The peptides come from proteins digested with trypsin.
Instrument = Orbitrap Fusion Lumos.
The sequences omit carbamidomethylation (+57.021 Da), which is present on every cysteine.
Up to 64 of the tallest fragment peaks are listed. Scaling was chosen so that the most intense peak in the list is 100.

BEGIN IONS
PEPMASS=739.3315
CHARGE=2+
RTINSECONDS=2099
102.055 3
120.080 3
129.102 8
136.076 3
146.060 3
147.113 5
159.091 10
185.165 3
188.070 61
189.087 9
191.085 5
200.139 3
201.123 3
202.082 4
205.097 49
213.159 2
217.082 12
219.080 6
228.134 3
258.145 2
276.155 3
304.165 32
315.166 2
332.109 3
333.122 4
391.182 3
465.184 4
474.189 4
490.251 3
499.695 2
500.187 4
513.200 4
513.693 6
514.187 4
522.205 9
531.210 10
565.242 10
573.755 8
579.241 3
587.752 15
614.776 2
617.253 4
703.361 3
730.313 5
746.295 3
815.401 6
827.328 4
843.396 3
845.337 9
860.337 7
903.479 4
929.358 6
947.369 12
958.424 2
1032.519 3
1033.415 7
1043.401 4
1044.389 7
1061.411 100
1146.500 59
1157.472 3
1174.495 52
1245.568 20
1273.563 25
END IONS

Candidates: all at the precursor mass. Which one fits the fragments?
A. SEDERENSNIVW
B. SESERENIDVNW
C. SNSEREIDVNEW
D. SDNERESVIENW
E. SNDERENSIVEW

(A)

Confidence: 0.99
Assignments:
imm(E): 102.06
imm(W): 159.09
int(IV-28): 185.17
a2: 189.09
int(NI-28): 200.14
int(NS): 202.08
y1: 205.10
int(IV): 213.16
b2: 217.08
int(NI): 228.13
y2: 304.17
int(SNI): 315.17
b3: 332.11
b8-18^2: 465.18
b8^2: 474.19
b9-18^2: 522.21
b9^2: 531.21
b10-17^2: 579.24
b10^2: 587.75
b5: 617.25
b6: 746.30
y7-18: 843.40
b7: 860.34
b8-18: 929.36
b8: 947.37
a9: 1033.42
b9-18: 1043.40
b9-17: 1044.39
b9: 1061.41
a10: 1146.50
b10-17: 1157.47
b10: 1174.50
a11: 1245.57
b11: 1273.56
Further peaks fit a co-eluting peptide: M(ox)ANLESINVVDEK, charge 2, m/z 739.36; its peaks: y1 147.11, b2 219.08, y2 276.16, b3 333.12, y3 391.18, y4 490.25, y6 703.36, y8 903.48, y9 1032.52